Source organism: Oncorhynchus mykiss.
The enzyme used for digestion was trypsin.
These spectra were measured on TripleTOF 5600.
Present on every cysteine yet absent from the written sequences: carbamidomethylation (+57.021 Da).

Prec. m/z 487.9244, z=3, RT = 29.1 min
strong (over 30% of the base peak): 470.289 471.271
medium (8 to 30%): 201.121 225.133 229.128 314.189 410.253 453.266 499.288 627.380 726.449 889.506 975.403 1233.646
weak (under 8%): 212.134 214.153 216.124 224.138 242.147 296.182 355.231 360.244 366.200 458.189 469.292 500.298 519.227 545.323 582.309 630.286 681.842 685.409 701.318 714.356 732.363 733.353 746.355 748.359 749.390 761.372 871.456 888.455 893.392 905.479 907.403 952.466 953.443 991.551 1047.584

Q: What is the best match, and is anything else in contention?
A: VEADGTYVKPPSAK
Estimated probability: 99%

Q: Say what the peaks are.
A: 201.121 a2, 314.189 y6²⁺, 499.288 y5, 627.380 y6, 681.842 y13²⁺, 726.449 y7, 889.506 y8, 1047.584 y10, 1233.646 y12

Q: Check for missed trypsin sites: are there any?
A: Count: 0.

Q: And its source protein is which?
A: Acyl-coenzyme A oxidase (GSONMT00029798001, A0A060X3M3), residues 308 to 321; it is shared, with other genes numbering 12.

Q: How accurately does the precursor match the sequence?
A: We calculate m/z 487.9243, so the error is +0.2 ppm.